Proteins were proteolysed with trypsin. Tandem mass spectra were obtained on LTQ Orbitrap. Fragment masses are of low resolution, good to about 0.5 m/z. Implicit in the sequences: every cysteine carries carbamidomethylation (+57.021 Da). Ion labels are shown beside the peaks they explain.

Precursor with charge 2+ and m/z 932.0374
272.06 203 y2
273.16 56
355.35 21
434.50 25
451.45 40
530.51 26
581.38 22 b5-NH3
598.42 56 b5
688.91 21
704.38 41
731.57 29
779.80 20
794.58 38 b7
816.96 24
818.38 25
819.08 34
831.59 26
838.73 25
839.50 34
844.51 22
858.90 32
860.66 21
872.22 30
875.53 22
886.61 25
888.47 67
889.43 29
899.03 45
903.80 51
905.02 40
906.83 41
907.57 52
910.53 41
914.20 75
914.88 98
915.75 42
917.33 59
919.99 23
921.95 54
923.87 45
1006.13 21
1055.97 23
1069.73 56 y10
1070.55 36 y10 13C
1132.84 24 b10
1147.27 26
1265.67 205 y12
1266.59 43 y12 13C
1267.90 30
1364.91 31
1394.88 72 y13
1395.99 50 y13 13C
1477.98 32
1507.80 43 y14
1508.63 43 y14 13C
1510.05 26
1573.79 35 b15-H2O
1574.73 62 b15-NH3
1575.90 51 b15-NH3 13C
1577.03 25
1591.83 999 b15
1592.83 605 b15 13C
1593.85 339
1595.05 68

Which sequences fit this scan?
- NIKLEPVPLKGSSLDPR (confidence 98%)

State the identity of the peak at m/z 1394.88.
The signal at m/z 1394.88 corresponds to y13, namely the last 13 residues (EPVPLKGSSLDPR), charge 1+.

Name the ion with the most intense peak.
m/z 1591.83 is labelled b15, which refers to the first 15 residues (NIKLEPVPLKGSSLD), charge 1+.

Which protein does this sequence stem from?
Protein flightless-1 homolog (Flii, Q9JJ28), residues 629 to 645.

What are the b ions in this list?
b5, b7, b10 and b15.